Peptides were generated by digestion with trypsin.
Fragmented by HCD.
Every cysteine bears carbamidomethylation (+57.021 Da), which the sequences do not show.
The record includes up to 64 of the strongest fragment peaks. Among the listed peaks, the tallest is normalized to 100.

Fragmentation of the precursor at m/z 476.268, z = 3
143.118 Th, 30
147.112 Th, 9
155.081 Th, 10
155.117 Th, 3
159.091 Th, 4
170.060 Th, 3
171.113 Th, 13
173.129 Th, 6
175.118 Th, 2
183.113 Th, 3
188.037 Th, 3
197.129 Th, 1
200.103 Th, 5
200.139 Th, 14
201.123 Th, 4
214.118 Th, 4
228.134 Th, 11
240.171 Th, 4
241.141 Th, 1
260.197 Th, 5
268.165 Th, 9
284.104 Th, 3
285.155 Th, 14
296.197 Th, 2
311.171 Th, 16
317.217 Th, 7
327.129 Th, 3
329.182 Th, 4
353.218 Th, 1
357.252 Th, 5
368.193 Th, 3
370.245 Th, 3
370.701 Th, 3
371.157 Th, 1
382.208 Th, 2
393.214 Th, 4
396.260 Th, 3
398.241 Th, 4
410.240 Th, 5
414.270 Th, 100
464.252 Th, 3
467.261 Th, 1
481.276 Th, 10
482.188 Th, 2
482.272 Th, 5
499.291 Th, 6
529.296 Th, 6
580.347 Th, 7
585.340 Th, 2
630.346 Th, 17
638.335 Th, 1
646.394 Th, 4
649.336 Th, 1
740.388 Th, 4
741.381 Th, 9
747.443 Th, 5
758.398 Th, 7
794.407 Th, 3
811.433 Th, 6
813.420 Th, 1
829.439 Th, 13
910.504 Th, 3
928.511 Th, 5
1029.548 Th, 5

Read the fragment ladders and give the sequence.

Precursor m/z 476.268 at 3+ works out to 1425.782 Da neutral mass.

From the C-terminus, the y series, with water plus one proton (19.018) as its origin:
y1 147.112: +128.094 = K
y2 260.197: +113.085 = L/I
y3 317.217: +57.020 = G
y4 414.270: +97.053 = P
y5 529.296: +115.026 = D
y6 630.346: +101.050 = T
y7 758.398: +128.052 = Q
y8 829.439: +71.041 = A
y9 928.511: +99.072 = V
y10 1029.548: +101.037 = T
Remainder from the last y ion to MH+: 397.24 = an open gap

b series read N-terminus first; origin at a proton (1.007):
b2 171.113: +170.106 = a gap that fits A + V, or G + L/I (order open)
b3 285.155: +114.042 = N
b4 398.241: +113.086 = L/I
b5 499.291: +101.050 = T

So far the sequence reads [gap 170.106]NLTVAQTDPGLK, with masses in place of the unread parts. I and L are not distinguished.

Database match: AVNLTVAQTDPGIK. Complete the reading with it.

AV accounts for the 170.106 gap (calc. 170.106).
Total: 1425.783 Da calculated, 1425.782 Da from the precursor.

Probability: 0.99
Marked peaks: {"y1": 147.112, "y2": 260.197, "y3": 317.217, "y4": 414.270, "y5": 529.296, "y6": 630.346, "y7": 758.398, "y8": 829.439, "y9": 928.511, "y10": 1029.548, "b2": 171.113, "b3": 285.155, "b4": 398.241, "b5": 499.291, "y4-H2O": 396.260, "y7-H2O": 740.388, "y7-NH3": 741.381, "y7-H2O++": 370.701, "y8-H2O": 811.433, "y9-H2O": 910.504, "b5-H2O": 481.276, "b6-H2O": 580.347, "a2": 143.118, "a4": 370.245, "internal PG": 155.081, "internal TV-CO": 173.129, "internal TV-H2O": 183.113, "internal AQ": 200.103, "internal NL-CO": 200.139, "internal TV": 201.123, "internal VN": 214.118, "internal NL": 228.134, "internal PGI": 268.165, "internal NLT-H2O": 311.171, "internal NLT": 329.182, "internal TDPG": 371.157}